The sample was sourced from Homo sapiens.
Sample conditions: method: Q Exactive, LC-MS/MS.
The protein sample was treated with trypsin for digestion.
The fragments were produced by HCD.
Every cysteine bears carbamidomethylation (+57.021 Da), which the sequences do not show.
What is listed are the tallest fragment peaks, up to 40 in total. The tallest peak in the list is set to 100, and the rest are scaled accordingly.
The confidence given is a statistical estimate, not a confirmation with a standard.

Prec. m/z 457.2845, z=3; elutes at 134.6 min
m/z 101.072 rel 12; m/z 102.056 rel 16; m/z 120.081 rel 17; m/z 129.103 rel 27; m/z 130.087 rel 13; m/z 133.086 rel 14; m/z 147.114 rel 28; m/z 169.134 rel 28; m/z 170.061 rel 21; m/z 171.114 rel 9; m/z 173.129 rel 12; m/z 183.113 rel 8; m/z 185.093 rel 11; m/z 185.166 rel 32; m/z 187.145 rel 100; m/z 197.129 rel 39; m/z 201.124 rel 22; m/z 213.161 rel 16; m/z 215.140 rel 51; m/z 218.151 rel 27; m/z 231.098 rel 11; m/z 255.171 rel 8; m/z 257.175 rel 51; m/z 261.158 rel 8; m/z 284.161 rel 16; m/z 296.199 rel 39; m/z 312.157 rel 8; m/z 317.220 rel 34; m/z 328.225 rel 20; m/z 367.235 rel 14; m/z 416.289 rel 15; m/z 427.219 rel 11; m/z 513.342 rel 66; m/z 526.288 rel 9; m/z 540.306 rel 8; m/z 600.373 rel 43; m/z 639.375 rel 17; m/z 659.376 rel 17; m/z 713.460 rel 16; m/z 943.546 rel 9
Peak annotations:
102.056 → Imm-E
129.103 → y1-H2O
130.087 → y1-NH3
147.114 → y1
171.114 → internal VA
185.093 → internal SP
185.166 → internal IV-CO
187.145 → a2
197.129 → b2-H2O
201.124 → y2-NH3
213.161 → internal IV
215.140 → b2
218.151 → y2
231.098 → internal TE
257.175 → y5(2+)
284.161 → internal SPV
296.199 → internal PVV
317.220 → y3
328.225 → b3
367.235 → internal PVVA
416.289 → y4
427.219 → internal ELSP
513.342 → y5
600.373 → y6
639.375 → b6-H2O
713.460 → y7
943.546 → y9
Best hit: TIIVTELSPVVAK
Confidence: high, 99%
Alternative assignments: n/a
Chemical formula: C63H112N14O19 | Monoisotopic mass: 1368.8228 Da | Precursor error: +6.5 ppm | Source protein: Cell adhesion molecule CEACAM1 (CEACAM1, P13688) | Position in protein: 315-327 | Observed mass: 1368.832 Da